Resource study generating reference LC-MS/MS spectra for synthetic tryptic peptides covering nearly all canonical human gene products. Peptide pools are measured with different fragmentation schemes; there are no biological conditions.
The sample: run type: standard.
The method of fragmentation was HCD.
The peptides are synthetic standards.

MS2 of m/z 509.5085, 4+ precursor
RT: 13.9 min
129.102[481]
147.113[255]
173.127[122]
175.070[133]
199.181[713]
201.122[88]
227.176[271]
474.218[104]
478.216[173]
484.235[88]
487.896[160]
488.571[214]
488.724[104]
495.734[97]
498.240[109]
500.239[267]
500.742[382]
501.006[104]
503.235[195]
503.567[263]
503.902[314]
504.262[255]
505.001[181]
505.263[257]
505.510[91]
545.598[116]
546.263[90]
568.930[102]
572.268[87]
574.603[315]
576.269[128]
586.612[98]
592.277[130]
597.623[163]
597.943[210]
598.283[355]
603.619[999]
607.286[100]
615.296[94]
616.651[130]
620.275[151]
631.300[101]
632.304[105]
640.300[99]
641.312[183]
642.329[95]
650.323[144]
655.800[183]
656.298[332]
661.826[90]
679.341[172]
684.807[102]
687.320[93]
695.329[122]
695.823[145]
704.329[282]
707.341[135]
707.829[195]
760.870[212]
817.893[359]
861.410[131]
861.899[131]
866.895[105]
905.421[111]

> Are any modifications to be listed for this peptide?
Yes. What should be reported: carbamidomethylation on C14.

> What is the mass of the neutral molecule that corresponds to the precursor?
It comes to 2034.005 Da, via (m/z − 1.00728) × 4.

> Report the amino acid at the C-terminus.
K, lysine.

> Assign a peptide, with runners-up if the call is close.
LLSSNIQQHQKQHC[Carbamidomethyl]GEK
P(correct): 0.99

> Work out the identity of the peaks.
603.619 [y15 3+] | 199.181 [a2] | 129.102 [y1-H2O] | 817.893 [y13 2+] | 574.603 [y14 3+] | 704.329 [y11 2+] | 227.176 [b2] | 147.113 [y1] | 760.870 [y12 2+] | 641.312 [y16 3+] | 505.001 [p-H2O 4+] | 695.823 [y11-NH3 2+] | 861.410 [y14 2+] | 576.269 [y9 2+] | 695.329 [y11-H2O 2+] | 545.598 [y13 3+] | 631.300 [y10-H2O 2+] | 640.300 [y10 2+]